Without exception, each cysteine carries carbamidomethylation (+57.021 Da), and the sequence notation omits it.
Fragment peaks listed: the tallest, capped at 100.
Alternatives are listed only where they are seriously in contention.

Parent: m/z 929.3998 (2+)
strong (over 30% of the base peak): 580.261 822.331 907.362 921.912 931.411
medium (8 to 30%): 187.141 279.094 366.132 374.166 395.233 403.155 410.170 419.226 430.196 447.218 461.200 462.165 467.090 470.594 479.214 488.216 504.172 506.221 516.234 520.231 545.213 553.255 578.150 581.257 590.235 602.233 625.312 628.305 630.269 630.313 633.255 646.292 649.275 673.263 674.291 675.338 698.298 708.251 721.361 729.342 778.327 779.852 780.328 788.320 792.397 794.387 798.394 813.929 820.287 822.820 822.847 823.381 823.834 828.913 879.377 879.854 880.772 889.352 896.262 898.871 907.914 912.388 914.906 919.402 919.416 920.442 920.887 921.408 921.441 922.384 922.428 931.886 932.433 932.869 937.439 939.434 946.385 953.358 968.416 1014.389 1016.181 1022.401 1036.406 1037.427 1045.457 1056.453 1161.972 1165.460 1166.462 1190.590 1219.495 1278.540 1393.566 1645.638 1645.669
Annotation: 520.231 y4 | 649.275 y5 | 778.327 y6 | 907.362 y7 | 1036.406 y8 | 1165.460 y9 | 1278.540 y10 | 1393.566 y11 | 822.331 y13²⁺ | 580.261 b5 | 889.352 y7-H2O | 447.218 b4-H2O | 675.338 b6-H2O | 187.141 a2 | 920.887 precursor-NH3²⁺ | 366.132 internal-SYD | 479.214 internal-ISYD | 1166.462 y9 iso1
Peptide matches: {"TISYDLEEEEEDTER": 0.99}
Modifications: none
Molecular formula: C76H116N18O36
Calculated mass: 1856.7800 Da
Bond coverage: 9 of 14
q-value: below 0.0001
Observed mass: 1856.785 Da
Cleavage: one end was not made by the enzyme

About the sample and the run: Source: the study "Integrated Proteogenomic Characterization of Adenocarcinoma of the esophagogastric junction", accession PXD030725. Organism: Homo sapiens. Experimental condition: material: esophagogastric junction tissue. Proteolytic enzyme: trypsin. The instrument in this experiment was autoflex.